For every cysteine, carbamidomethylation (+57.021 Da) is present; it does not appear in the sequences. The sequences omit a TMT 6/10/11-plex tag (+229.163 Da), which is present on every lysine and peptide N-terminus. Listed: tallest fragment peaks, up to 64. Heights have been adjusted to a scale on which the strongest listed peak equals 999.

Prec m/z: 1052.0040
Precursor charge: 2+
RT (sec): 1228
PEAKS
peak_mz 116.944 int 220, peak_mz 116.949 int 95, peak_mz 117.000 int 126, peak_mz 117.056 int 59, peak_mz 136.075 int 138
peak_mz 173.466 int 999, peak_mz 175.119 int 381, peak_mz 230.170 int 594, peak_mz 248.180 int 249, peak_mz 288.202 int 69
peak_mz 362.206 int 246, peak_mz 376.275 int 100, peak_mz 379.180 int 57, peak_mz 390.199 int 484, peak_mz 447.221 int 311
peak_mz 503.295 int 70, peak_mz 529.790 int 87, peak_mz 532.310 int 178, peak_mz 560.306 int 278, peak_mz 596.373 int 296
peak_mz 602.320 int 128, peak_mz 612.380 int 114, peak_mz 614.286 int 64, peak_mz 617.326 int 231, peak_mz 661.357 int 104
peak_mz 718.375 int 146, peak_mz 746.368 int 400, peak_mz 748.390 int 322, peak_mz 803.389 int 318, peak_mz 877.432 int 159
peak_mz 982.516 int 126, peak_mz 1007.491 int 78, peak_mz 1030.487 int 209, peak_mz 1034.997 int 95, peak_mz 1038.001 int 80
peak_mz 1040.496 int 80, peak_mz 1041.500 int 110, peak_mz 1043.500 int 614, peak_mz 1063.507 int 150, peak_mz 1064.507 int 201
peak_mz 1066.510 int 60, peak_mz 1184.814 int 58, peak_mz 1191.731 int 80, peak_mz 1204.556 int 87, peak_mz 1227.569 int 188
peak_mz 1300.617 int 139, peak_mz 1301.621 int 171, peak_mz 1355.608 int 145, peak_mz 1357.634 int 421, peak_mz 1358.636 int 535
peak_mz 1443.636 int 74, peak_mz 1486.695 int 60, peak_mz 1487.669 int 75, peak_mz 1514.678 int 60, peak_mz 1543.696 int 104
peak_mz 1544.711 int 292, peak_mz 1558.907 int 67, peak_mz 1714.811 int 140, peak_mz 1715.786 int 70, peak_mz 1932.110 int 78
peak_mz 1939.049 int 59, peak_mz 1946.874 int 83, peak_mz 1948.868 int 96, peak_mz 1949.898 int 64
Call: CGLGEGPYYESASNTLR [0.99]
PTMs: only the fixed ones
Chemical formula: C87[13C]4H140N23[15N]O31S
Calculated mass: 2101.9942 Da
Error: -0.3 ppm
Explained intensity: 52%
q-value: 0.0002
From protein: SMP-30/Gluconolactonase/LRE-like region domain-containing protein (CTHT_0024290, G0S5C2)
Measured neutral mass: 2101.993 Da
Order not fixed by the main ion series: P7-Y8, A12-S13, N14-T15
Fragment matches: {"Y immonium": 136.08, "y1": 175.12, "cleaved tag": 230.17, "y2": 288.20, "a1": 362.21, "b1": 390.20, "b2": 447.22, "y4": 503.30, "a3": 532.31, "b3": 560.31, "b4": 617.33, "y6": 661.36, "a5": 718.38, "b5": 746.37, "y7": 748.39, "b6": 803.39, "y8": 877.43, "y9": 1040.50, "b8": 1063.51, "y11": 1300.62, "y11 13C": 1301.62, "b10": 1355.61, "y12": 1357.63, "y12 13C": 1358.64, "y14": 1543.70}

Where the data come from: The sample was sourced from Thermochaetoides thermophila. Proteins were cut into peptides with trypsin. Note that the data were acquired on Q Exactive Plus with HCD fragmentation.